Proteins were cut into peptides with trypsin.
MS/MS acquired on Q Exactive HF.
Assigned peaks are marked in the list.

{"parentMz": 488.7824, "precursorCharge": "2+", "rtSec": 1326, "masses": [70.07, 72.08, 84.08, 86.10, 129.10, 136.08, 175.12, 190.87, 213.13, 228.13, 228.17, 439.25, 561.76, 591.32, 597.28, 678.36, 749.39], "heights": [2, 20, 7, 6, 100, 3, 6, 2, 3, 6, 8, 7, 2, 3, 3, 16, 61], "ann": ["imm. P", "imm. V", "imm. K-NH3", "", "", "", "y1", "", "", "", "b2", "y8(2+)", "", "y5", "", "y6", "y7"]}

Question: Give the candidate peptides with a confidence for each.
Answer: VKASTPFAR
Certainty: secure, 99%

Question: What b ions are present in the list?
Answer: b2.

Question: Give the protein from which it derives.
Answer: F0F1 ATP synthase subunit gamma (NMQ05_10725, A0ACD4B256, Microbacterium maritypicum), residues 40 to 48 (shared; other genes: 1).

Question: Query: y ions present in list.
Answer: y1, y5, y6, y7 and y8.

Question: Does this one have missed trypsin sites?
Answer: 1 left uncut: after K2.